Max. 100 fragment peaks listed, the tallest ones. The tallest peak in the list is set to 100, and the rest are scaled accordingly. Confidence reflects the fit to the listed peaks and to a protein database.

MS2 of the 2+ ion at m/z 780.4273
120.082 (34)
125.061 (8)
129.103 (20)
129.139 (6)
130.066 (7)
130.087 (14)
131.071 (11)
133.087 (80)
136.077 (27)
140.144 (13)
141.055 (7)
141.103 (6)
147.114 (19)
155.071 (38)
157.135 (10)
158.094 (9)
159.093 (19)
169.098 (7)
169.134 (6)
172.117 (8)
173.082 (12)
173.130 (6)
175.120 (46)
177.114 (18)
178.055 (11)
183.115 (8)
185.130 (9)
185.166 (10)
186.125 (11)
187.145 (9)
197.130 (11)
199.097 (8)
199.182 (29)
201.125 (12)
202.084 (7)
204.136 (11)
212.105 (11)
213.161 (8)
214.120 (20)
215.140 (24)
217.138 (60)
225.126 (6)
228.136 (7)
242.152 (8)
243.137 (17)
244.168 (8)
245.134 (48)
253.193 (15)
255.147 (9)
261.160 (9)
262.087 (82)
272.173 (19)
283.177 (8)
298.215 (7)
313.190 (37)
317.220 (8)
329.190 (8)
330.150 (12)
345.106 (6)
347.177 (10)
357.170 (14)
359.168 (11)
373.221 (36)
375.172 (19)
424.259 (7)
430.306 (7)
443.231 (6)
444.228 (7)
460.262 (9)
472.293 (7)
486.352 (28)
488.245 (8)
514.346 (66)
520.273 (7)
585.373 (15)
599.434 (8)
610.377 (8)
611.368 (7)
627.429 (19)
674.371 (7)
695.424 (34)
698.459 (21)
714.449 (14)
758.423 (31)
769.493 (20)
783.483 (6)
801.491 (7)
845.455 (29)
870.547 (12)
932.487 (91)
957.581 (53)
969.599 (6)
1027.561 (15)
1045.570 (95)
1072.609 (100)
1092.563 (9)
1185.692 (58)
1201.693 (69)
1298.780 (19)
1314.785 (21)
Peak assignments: 158.094 (y1-NH3) | 175.120 (y1) | 255.147 (y2-NH3) | 262.087 (b3) | 272.173 (y2) | 298.215 (internal ALL) | 347.177 (a4) | 373.221 (y3) | 375.172 (b4) | 424.259 (b5-CH4SO) | 472.293 (y4) | 585.373 (y5) | 698.459 (y6) | 769.493 (y7) | 870.547 (y8) | 957.581 (y9) | 1072.609 (y10) | 1185.692 (y11) | 1298.780 (y12)
Ranking:
- GGM(+15.99)LLDSTALLVTPR, probability 0.99
Elemental formula: C67H118N18O22S | Calculated monoisotopic mass: 1558.8389 Da | Explained intensity: 27% | Cleavages seen: 12 of 14 | Source protein: Synaptojanin-2 (SYNJ2, O15056) | Residues the ladder does not order: G1-M3

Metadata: Source species: Homo sapiens. Proximity-labelling proteomics to find proteins interacting with the Kv1.3 potassium channel in Jurkat T cells. TurboID was fused to the N or C terminus of Kv1.3, or to a C-terminal fusion lacking the PDZ-binding motif, and stably expressed. Biotinylated proteins (streptavidin pull-down) and whole-cell proteomes were compared with untransduced control cells (n=3 per group). Sample details: strain: Jurkat clone E6-1; material: cells; medium: RPMI-1640 with 10% FBS. Proteins were cut into peptides with trypsin. MS/MS acquired on Q Exactive. The software merged each recognised isotope cluster into one peak at charge 1.